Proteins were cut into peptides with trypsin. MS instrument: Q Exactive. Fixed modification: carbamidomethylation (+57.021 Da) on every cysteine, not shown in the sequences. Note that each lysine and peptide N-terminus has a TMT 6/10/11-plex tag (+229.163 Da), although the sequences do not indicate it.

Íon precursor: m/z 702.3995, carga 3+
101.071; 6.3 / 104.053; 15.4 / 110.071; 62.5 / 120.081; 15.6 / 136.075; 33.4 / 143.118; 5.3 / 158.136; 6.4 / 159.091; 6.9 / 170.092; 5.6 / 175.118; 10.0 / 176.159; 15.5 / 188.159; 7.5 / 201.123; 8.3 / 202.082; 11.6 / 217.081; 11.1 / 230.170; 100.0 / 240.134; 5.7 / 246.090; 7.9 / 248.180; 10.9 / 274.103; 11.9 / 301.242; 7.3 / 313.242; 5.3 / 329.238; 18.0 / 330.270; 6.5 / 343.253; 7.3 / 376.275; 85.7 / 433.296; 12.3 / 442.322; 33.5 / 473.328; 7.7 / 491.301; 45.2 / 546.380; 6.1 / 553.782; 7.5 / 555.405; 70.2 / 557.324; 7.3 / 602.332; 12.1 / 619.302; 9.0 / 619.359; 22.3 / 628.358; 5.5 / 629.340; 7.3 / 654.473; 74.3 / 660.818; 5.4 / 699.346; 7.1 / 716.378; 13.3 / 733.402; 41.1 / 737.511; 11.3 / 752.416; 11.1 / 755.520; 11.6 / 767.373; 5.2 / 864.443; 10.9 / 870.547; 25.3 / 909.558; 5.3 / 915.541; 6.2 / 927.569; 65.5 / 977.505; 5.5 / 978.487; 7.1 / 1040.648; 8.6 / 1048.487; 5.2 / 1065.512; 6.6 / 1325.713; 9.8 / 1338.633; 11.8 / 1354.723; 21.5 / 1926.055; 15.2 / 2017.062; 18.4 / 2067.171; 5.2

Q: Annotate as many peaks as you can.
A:
376.275: y_1 +K
491.301: y_2 +D
619.359: y_3 +Q
733.402: y_4 +N
864.443: y_5 +M
978.487: y_6 +N
1065.512: y_7 +S
329.238: b_1 +V
442.322: b_2 +L
555.405: b_3 +L
654.473: b_4 +V
755.520: b_5 +T
870.547: b_6 +D
927.569: b_7 +G
1040.648: b_8 +L
602.332: y_3-NH3
716.378: y_4-NH3
1048.487: y_7-NH3
767.373: y_12-NH3^2+
737.511: b_5-H2O
909.558: b_7-H2O
301.242: a_1
201.123: internal VT
202.082: internal SN
217.081: internal TD
246.090: internal NM
274.103: internal TDG
101.071: imm Q
104.053: imm M
230.170: intact tag

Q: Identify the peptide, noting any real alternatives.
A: VLLVTDGLSNMNQDK
Chance of being right: 0.90
Could also be: none found

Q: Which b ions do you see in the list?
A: b1, b2, b3, b4, b5, b6, b7 and b8.